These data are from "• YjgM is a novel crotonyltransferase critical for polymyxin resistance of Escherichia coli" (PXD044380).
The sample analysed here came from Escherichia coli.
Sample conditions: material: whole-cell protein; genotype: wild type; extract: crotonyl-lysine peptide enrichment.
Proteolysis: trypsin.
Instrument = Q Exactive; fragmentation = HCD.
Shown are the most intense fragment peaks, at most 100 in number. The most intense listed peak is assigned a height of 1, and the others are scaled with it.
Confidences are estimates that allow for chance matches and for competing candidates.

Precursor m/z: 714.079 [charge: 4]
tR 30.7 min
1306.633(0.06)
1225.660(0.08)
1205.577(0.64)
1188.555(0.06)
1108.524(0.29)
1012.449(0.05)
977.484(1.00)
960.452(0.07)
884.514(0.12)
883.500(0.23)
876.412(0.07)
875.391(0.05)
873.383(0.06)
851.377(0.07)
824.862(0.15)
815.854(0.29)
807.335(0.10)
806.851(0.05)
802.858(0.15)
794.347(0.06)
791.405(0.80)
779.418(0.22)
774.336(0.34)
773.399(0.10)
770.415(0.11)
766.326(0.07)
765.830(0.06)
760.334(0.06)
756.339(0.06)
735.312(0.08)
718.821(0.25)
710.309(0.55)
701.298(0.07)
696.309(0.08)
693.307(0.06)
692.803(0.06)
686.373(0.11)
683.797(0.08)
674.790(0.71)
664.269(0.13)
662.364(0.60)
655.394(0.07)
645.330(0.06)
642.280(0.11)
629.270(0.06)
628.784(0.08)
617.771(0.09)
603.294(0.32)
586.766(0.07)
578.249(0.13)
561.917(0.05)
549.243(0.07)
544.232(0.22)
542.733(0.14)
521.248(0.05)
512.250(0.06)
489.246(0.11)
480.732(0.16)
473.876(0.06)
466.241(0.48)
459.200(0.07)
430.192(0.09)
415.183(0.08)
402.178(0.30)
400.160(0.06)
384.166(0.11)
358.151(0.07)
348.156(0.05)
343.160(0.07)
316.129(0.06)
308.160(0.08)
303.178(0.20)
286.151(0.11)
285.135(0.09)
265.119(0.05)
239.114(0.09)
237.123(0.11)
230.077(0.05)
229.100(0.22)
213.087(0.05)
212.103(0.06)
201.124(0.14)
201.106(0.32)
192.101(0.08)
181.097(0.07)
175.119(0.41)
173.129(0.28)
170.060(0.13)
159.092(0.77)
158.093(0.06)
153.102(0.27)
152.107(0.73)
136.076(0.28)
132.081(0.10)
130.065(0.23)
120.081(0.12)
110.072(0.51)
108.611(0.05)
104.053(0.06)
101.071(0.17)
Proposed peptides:
* YTHFDAGTHGFNAQTPMWEK[Crotonyl]YQR [99%]
Mods: crotonylation on K20 | Chemical formula: C130H177N35O37S | Theoretical neutral mass: 2852.2765 Da | Intensity explained: 68% | Bond coverage: 18 of 22 | Protein: UPF0304 protein YfbU (yfbU, Q8XCV1) | Protein's organism: Escherichia coli | Measured neutral mass: 2852.287 Da | Order not fixed by the main ion series: Y1-T2, G7-G10
Labelled peaks: 101.071 (Imm-Q), 104.053 (Imm-M), 110.072 (Imm-H), 120.081 (Imm-F), 136.076 (Imm-Y), 158.093 (y1-17), 159.092 (Imm-W), 175.119 (y1), 201.106 (int. PM-28), 229.100 (int. PM), 237.123 (a2), 239.114 (int. TH), 265.119 (b2), 285.135 (int. HF), 286.151 (y2-17), 303.178 (y2), 316.129 (int. WE), 384.166 (b3-18), 400.160 (int. HFD), 402.178 (b3), 415.183 (int. PMW), 466.241 (y3), 473.876 (b13^3), 480.732 (y6-17^2), 489.246 (y6^2), 512.250 (int. WEK[Crotonyl]), 521.248 (a4), 544.232 (b10^2), 549.243 (b4), 603.294 (y8^2), 617.771 (b11^2), 645.330 (y4-17), 662.364 (y4), 664.269 (b5), 674.790 (b12^2), 701.298 (b13-18^2), 710.309 (b13^2), 735.312 (b6), 765.830 (b14-17^2), 766.326 (b14-17^2 iso1), 773.399 (y5-18), 774.336 (b14^2), 791.405 (y5), 815.854 (b15-18^2), 824.862 (b15^2), 873.383 (b16^2), 960.452 (y6-17), 977.484 (y6), 1108.524 (y7), 1188.555 (y8-17), 1205.577 (y8), 1306.633 (y9)